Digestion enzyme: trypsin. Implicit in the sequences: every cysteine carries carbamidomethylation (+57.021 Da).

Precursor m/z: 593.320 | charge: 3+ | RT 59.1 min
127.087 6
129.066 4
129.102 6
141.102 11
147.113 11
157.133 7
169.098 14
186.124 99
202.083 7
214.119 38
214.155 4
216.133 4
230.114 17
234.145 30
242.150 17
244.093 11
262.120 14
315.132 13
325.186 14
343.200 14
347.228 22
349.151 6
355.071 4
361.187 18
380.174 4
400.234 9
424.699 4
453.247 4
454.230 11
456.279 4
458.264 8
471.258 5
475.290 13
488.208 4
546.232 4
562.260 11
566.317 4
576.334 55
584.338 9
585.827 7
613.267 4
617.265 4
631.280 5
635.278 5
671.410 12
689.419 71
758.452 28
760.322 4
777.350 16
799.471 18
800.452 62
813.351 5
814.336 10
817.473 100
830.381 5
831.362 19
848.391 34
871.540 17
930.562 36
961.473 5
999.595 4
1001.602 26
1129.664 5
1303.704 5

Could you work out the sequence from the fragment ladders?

The precursor at m/z 593.320, charge 3+, has a neutral mass of 1776.938 Da.

From a start of water plus a proton (19.018), the y ions read from the C-terminal end:
y1 147.113: +128.095 = K
y2 234.145: +87.032 = S
y3 347.228: +113.083 = L/I
y4 475.290: +128.062 = Q
y5 576.334: +101.044 = T
y6 689.419: +113.085 = L/I
y7 817.473: +128.054 = Q
y8 930.562: +113.089 = L/I
y9 1001.602: +71.040 = A
y10 1129.664: +128.062 = Q
Subtract the last y ion from the whole peptide (MH+): 648.28 = a gap (residues unknown)

b series, read from the N-terminus, starting from a proton (1.007):
b2 214.119: +213.112 = a gap (could be G + R, or N + V, in either order)
b3 361.187: +147.068 = F
b5 562.260: +201.073 = a gap (could be N + S, in either order)
b7 777.350: +215.090 = a gap (could be N + T, or Q + S, in either order)
b8 848.391: +71.041 = A
b9 961.473: +113.082 = L/I

The complement of y 1129.664 lies 87.03 from b 562.260: S

From these steps alone: {213.112}F{201.073}SQALQLTQLSK. L stands for leucine or isoleucine, which have the same mass.

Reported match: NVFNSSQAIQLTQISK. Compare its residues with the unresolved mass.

213.112 = NV (calculated 213.111)
201.073 = NS (calculated 201.075)
Total: 1776.937 Da calculated, 1776.938 Da from the precursor.

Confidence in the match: 99%
Fragment ions: y1 +K (147.113) | y2 +S (234.145) | y3 +I (347.228) | y4 +Q (475.290) | y5 +T (576.334) | y6 +L (689.419) | y7 +Q (817.473) | y8 +I (930.562) | y9 +A (1001.602) | y10 +Q (1129.664) | b2 +NV (214.119) | b3 +F (361.187) | b5 +NS (562.260) | b7 +SQ (777.350) | b8 +A (848.391) | b9 +I (961.473) | y1-H2O (129.102) | y2-H2O (216.133) | y4-NH3 (458.264) | y6-H2O (671.410) | y7-H2O (799.471) | y7-NH3 (800.452) | y7-H2O²⁺ (400.234) | b6-H2O (631.280) | b7-NH3 (760.322) | b8-H2O (830.381) | b8-NH3 (831.362) | a2 (186.124) | internal NS (202.083) | internal IQ-CO (214.155) | internal TQ (230.114) | internal IQ (242.150) | internal FN (262.120) | internal QLT-H2O (325.186) | internal QLT (343.200) | internal FNS (349.151) | internal IQLT (456.279) | internal QLTQ (471.258)